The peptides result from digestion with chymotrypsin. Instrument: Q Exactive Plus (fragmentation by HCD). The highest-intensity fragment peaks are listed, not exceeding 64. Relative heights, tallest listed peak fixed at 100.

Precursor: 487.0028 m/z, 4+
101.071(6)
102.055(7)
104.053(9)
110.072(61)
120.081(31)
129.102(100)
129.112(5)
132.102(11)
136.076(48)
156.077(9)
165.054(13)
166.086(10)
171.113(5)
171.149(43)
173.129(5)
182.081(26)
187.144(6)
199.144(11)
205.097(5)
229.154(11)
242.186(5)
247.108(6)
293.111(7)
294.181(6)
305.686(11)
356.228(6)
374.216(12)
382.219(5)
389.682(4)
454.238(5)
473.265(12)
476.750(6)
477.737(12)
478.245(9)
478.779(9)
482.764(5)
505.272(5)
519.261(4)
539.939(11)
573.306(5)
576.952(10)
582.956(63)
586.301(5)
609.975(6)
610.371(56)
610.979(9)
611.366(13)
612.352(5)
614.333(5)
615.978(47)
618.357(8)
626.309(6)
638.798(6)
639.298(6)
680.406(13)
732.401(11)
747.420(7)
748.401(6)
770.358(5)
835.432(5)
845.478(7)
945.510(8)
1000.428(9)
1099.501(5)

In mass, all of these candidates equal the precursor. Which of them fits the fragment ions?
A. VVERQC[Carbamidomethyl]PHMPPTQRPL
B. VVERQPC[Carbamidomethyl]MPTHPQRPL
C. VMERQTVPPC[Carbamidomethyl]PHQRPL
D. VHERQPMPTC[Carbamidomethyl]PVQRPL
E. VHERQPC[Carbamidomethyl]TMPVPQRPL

B - VVERQPC[Carbamidomethyl]MPTHPQRPL.

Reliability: confident, 99%
Ion assignments:
imm(Q) 101.071
imm(E) 102.055
imm(M) 104.053
imm(H) 110.072
imm(R) 129.112
y1 132.102
a2 171.149
b2 199.144
y2 229.154
y5^2 305.686
y6^2 374.216
int RQP 382.219
y8^2 473.265
y13^3 539.939
y14^3 582.956
y5 610.371
b5 612.352
y15^3 615.978
y6 747.420